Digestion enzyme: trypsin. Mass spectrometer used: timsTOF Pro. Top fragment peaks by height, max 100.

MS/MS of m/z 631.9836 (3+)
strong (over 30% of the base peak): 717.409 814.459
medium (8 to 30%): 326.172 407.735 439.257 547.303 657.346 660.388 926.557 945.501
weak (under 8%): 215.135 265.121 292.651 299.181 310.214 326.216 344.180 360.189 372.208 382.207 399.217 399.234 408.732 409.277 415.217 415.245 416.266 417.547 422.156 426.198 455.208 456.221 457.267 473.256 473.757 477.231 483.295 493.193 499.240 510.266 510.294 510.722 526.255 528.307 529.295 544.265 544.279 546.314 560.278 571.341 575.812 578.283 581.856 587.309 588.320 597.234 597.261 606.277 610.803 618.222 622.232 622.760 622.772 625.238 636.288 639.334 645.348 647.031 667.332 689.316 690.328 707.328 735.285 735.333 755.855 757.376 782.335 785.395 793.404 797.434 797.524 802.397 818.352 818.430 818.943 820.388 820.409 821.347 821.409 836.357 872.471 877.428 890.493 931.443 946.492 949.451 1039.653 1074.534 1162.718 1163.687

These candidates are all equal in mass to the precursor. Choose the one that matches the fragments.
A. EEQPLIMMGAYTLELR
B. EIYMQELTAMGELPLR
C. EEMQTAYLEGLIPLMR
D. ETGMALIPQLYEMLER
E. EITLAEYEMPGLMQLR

E - EITLAEYEMPGLMQLR. The counts of b and y ions that match are 1 for A, 0 for B, 1 for C, 0 for D and 15 for E.

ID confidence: 99%
Fragment matches:
ion	m/z
b3-18	326.172
b3	344.180
y7-17(2+)	399.217
y3-17	399.234
y7(2+)	407.735
internal-TLAE	415.217
y3	416.266
internal-EYE	422.156
b4-18	439.257
b4	457.267
y8(2+)	473.256
internal-AEYE	493.193
b5-18	510.294
b5	528.307
y4-18	529.295
y4	547.303
y10-17(2+)	610.803
b6-18	639.334
b6	657.346
y5	660.388
y6	717.409
y7-17	797.434
b7-18	802.397
y7	814.459
b7	820.409
b8-18	931.443
y8	945.501
b8	949.451
y9	1074.534